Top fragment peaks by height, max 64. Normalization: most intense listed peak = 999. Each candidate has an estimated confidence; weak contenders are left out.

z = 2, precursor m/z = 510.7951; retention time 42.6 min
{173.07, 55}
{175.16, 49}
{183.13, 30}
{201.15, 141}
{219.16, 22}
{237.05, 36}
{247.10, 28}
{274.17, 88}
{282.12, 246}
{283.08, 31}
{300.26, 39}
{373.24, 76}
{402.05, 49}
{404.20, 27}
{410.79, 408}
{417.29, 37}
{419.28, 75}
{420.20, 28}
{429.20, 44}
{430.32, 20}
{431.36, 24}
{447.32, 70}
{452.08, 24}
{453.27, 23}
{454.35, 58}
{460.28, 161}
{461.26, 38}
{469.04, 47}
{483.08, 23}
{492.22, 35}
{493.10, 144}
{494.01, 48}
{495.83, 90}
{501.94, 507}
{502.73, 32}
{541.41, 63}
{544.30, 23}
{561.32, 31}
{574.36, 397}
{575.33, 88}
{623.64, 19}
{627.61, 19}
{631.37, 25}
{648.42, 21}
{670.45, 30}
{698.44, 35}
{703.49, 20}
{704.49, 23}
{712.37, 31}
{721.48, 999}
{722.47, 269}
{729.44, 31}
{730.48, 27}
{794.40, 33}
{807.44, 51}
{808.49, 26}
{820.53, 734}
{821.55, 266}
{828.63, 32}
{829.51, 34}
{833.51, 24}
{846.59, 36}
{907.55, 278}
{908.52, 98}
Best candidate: ISVFNSVVR, 99%
Modified residues: none; Share of listed intensity explained: 82%; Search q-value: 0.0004; Neutral mass: 1019.576 Da
Matched peaks:
  175.16 y1
  274.17 y2
  373.24 y3
  460.28 y4
  574.36 y5
  721.48 y6
  820.53 y7
  410.79 y7 2+
  907.55 y8
  201.15 b2
  300.26 b3
  447.32 b4
  561.32 b5
  648.42 b6
  846.59 b8
  703.49 y6-H2O
  704.49 y6-NH3
  183.13 b2-H2O
  282.12 b3-H2O
  429.20 b4-H2O
  544.30 b5-NH3
  631.37 b6-NH3
  729.44 b7-H2O
  829.51 b8-NH3
  173.07 a2
  419.28 a4
  501.94 p-H2O 2+
  461.26 y4 13C
  575.33 y5 13C
  722.47 y6 13C
  821.55 y7 13C
  908.52 y8 13C

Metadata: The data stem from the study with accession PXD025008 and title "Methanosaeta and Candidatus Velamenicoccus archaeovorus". Sample conditions: run type: fraction series; organism: Methanosaeta and Candidatus Velamenicoccus archaeovorus (enrichment culture); material: cells; medium: methanogenic medium with limonene as carbon source; fraction: gel slice 01. Enzyme: trypsin. Peptides were fragmented with CID and the spectra were recorded on LTQ Orbitrap Velos. Low-resolution MS/MS; allow 0.5 m/z on fragment masses.